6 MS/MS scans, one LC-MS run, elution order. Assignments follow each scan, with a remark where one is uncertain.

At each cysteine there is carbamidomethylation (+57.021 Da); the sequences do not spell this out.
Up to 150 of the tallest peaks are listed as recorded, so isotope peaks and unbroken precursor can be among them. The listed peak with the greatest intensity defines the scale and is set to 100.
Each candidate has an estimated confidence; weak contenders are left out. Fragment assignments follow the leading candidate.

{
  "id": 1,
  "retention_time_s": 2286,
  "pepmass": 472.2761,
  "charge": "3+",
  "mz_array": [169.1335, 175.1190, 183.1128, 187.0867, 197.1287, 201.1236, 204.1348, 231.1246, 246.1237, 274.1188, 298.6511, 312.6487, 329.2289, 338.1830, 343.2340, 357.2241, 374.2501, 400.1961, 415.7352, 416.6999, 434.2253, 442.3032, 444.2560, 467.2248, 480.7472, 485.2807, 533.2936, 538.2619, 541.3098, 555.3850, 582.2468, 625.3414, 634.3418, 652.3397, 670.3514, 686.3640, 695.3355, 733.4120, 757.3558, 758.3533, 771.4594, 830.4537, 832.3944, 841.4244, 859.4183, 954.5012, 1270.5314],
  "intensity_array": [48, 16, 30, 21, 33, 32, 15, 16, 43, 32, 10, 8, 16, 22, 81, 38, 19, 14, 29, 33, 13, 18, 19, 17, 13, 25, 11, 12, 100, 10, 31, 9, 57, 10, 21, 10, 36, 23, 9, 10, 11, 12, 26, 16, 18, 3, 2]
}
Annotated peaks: {"343.23": "y3 +PVK", "442.30": "y4 +V", "555.39": "y5 +I", "771.46": "y7 +TD", "357.22": "b3 +RTV", "485.28": "b4 +Q", "859.42": "b8", "634.34": "b12²⁺", "625.34": "b6-H2O", "841.42": "b8-H2O", "954.50": "b9-H2O", "329.23": "a3"}
First choice: RTVQGTTDIVPVK via the M+1 peak 99%
Mods: none | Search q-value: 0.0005 | Source protein: LOW QUALITY PROTEIN: complement factor I (cfi, A0ABM3EF61) | Position in protein: 504-516

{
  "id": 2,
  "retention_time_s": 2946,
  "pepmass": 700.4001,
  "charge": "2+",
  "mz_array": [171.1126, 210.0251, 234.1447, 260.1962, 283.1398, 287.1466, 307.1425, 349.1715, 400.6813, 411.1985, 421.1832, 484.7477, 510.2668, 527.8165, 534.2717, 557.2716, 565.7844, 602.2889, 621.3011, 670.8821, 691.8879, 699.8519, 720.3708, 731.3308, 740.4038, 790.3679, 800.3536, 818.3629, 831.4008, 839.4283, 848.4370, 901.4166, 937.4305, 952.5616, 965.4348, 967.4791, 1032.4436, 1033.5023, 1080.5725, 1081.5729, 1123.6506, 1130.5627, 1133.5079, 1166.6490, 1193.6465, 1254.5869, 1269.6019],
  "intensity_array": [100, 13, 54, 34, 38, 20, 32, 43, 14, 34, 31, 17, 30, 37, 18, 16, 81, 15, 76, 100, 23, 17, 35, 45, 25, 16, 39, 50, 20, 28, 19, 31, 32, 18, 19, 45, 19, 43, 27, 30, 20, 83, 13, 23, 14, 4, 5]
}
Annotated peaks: no ion series assigned
First choice: unidentified

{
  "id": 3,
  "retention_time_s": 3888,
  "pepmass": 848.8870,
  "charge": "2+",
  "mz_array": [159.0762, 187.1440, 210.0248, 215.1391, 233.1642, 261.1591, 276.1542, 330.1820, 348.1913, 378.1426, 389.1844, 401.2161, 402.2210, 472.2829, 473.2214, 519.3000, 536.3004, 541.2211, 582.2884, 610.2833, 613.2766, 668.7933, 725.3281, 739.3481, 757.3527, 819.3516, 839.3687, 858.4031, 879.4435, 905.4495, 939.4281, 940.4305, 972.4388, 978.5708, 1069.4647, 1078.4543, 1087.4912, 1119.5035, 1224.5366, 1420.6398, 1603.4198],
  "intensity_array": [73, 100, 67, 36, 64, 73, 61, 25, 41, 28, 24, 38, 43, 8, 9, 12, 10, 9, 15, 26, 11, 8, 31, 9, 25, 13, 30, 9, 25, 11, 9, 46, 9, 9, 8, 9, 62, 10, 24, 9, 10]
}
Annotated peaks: {"725.33": "y6", "839.37": "y7 +N", "940.43": "y8 +T", "1087.49": "y9 +F", "1224.54": "y10 +H", "215.14": "b2 +TI", "473.22": "b4 +EE", "610.28": "b5 +H", "757.35": "b6 +F", "858.40": "b7 +T", "972.44": "b8 +N", "1119.50": "b9 +F", "389.18": "y3-NH3", "1069.46": "y9-H2O", "668.79": "y11-NH3²⁺", "739.35": "b6-H2O", "187.14": "a2", "582.29": "a5"}
First choice: TIEEHFTNFGN(+0.98)QMK 75% or TIEEHFTNFGNQ(+0.98)MK 15%
Localization is not certain.
Source protein: Apolipoprotein C-I (apoc1, A0A1S3N6L4) | Position in protein: 26-39

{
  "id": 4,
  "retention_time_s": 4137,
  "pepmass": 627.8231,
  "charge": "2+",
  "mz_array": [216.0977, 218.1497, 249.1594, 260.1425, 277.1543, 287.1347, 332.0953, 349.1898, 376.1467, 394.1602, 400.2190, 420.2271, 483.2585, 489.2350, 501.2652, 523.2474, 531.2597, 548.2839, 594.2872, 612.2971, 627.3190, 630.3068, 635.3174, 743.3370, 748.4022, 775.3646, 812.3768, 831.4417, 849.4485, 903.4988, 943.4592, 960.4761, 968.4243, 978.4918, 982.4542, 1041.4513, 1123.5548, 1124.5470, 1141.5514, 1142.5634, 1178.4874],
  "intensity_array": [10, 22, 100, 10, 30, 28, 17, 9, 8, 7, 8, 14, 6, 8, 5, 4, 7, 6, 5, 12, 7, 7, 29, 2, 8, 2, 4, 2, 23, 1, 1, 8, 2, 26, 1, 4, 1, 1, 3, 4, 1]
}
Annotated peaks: {"218.15": "y2 +KA", "349.19": "y3 +M", "420.23": "y4 +A", "548.28": "y5 +Q", "635.32": "y6 +S", "748.40": "y7 +I", "849.45": "y8 +T", "978.49": "y9 +E", "1141.55": "y10 +Y", "277.15": "b2 +LY", "531.26": "y5-NH3", "831.44": "y8-H2O", "960.48": "y9-H2O", "489.24": "b4-H2O", "249.16": "a2", "216.10": "int. SQ", "260.14": "int. MK", "287.13": "int. SQA", "376.15": "int. YET-H2O", "394.16": "int. YET", "400.22": "int. ISQA", "1142.56": "y10 iso1"}
First choice: LYETISQAMKA 99%
Mods: none | Precursor mass error: -0.7 ppm | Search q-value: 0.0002 | Specificity: one end was not made by the enzyme

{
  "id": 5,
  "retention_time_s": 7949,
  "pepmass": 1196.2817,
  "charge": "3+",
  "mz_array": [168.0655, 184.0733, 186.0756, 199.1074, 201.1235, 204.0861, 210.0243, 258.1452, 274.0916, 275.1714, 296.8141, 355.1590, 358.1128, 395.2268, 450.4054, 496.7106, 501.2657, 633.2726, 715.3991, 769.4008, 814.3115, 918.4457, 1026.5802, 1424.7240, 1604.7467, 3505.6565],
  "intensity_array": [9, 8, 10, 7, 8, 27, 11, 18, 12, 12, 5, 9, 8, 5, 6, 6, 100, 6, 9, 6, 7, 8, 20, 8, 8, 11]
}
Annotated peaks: {"275.17": "y2 +QK", "501.27": "y4 +PE", "715.40": "y6 +TI", "1026.58": "y9 +PTI", "1424.72": "y25²⁺", "201.12": "b2 +SI", "258.15": "y2-NH3", "199.11": "int. PT", "355.16": "int. PEQ"}
First choice: SITIGEHTINLDEIASQISNFEM(+15.99)PTITIPEQK via the M+1 peak 50%

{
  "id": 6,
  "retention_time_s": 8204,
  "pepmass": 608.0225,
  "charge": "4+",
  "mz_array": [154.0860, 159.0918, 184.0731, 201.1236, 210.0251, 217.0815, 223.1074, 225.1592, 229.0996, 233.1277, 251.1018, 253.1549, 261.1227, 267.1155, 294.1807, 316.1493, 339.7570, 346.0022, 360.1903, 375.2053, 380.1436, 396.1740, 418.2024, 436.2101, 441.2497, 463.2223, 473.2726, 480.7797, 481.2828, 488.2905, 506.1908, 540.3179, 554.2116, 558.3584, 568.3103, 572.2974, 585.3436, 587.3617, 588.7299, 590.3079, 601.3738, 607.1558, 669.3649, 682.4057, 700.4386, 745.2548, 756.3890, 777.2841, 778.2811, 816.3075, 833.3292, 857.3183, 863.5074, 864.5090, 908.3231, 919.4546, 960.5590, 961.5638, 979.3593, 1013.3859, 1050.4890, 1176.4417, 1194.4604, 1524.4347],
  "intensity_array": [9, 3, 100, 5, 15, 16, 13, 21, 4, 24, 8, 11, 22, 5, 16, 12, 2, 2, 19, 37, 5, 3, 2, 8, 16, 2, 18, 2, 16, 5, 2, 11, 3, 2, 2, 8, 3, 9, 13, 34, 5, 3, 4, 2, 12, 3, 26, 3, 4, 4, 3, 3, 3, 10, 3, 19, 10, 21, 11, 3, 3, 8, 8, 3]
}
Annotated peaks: {"294.18": "y2 +FK", "441.25": "y3 +F", "540.32": "y4 +V", "669.36": "y5 +E", "756.39": "y6 +S", "919.45": "y7 +Y", "1050.49": "y8 +M", "251.10": "b2 +YS", "380.14": "b3 +E", "777.28": "b6 +MEH", "908.32": "b7 +M", "979.36": "b8 +A", "554.21": "b9²⁺ +Q", "1194.46": "b10 +S", "1176.44": "b10-H2O", "588.73": "b10-H2O²⁺", "223.11": "a2", "316.15": "int. SEV", "778.28": "b6 iso1"}
First choice: YSEMEHMAQSLAMYSEVFFK via the M+1 peak 99%
Mods: none | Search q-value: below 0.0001 | Source protein: Apolipoprotein B-100 (apoba, A0A1S3SQ44) | Position in protein: 769-788

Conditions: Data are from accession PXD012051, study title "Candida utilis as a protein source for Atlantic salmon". The sample was taken from Salmo salar. Experimental condition: material: blood plasma. Proteolysis was carried out with trypsin. The instrument used was Q Exactive.